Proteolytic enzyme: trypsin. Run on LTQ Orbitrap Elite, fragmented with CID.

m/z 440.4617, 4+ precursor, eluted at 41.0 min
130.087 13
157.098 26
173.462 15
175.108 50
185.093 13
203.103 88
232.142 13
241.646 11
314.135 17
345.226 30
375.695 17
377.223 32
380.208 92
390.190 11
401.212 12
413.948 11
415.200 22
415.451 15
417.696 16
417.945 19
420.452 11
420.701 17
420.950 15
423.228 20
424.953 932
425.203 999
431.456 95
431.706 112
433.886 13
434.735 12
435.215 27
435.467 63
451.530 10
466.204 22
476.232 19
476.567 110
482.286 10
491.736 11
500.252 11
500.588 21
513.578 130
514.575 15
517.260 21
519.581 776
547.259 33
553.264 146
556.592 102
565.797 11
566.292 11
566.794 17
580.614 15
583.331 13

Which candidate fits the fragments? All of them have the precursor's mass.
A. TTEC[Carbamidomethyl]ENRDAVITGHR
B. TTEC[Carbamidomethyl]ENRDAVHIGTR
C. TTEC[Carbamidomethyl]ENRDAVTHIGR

C (TTEC[Carbamidomethyl]ENRDAVTHIGR). In terms of matched b and y ions, the counts are 9 for A, 9 for B and 12 for C.

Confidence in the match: secure, 99%
Interpreted peaks:
175.11	a2
185.09	b2-H2O
203.10	b2
232.14	y2
241.65	y4 2+
314.14	b3-H2O
345.23	y3
377.22	y7 2+
380.21	y10 3+
415.20	y14 4+
415.45	y14 4+ 13C
434.74	y8 2+
476.57	y12 3+
482.29	y4
519.58	y13 3+
553.26	y14 3+
583.33	y5